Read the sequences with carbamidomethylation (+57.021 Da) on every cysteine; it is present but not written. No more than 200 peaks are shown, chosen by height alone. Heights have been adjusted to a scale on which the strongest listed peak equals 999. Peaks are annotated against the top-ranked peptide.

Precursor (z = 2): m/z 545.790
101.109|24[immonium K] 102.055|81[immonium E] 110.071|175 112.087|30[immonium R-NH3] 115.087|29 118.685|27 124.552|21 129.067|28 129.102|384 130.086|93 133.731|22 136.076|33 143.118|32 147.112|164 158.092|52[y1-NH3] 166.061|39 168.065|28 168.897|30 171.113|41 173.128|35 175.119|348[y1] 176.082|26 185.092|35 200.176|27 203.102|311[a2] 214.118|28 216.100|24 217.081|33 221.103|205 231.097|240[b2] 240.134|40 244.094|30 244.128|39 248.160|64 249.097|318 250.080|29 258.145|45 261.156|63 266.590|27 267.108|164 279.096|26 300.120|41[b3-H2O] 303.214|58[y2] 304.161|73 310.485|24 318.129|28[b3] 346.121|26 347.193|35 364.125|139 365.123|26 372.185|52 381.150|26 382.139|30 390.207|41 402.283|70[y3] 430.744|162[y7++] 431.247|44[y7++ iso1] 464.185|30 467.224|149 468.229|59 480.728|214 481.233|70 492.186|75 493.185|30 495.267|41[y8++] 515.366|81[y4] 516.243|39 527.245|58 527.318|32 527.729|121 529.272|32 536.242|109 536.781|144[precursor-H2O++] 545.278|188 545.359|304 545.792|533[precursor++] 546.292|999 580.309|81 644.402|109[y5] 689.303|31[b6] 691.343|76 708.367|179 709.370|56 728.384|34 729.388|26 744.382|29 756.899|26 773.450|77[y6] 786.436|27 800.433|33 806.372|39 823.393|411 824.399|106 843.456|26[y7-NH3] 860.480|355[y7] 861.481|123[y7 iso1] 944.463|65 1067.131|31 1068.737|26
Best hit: TESEEIVKR 0.99
Modified residues: none
Molecular formula: C45H79N13O18
Intensity explained: 31%
Cleavages seen: 8 of 8
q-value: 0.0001
Neutral mass: 1089.565 Da
Residues whose order the peaks leave open: none
Apparently also in the isolation window: EHDQIYER/2 at m/z 545.25, with 267.108 is b2 | 304.161 is y2 | 467.224 is y3 | 580.309 is y4 | 708.367 is y5 | 823.393 is y6

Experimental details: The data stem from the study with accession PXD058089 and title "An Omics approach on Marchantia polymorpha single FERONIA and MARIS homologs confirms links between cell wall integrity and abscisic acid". The sample originates from Marchantia polymorpha. Experimental condition: run type: fraction series; material: thallus with rhizoids; pooled conditions: Tak-1, Tak-2, Mpfer-1, Mpmri-1; extract: strong cation exchange fractionation; fraction: SCX fraction 7. enzyme=trypsin. Precursors were fragmented using HCD; instrument: Q Exactive Plus.